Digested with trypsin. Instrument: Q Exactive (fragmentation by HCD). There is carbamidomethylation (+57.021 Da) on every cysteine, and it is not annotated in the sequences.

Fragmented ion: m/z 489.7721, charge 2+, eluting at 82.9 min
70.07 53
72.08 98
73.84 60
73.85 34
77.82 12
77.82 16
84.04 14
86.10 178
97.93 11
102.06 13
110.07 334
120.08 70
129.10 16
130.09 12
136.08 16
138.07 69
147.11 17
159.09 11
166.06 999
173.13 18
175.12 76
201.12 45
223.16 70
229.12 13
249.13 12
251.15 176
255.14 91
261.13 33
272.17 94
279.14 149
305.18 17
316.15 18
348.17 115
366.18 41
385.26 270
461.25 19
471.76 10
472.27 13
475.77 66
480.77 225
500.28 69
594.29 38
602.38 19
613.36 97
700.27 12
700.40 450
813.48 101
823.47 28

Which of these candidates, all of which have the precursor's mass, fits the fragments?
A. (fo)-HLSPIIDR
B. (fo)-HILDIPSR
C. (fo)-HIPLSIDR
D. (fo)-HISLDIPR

Option: D; peptide: (fo)-HISLDIPR. Matching the b and y ions to the spectrum gives 7 for A, 5 for B, 5 for C and 11 for D.

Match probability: 90%
Labelled peaks: 70.07 immonium P, 86.10 immonium L/I, 110.07 immonium H, 138.07 a1, 166.06 b1, 173.13 int. IS-28, 175.12 y1, 201.12 int. IS, 229.12 int. LD, 251.15 a2, 255.14 y2-17, 261.13 b2-18, 272.17 y2, 279.14 b2, 316.15 int. SLD, 348.17 b3-18, 366.18 b3, 385.26 y3, 461.25 b4-18, 480.77 p-18^2+, 500.28 y4, 594.29 b5, 613.36 y5, 700.40 y6, 813.48 y7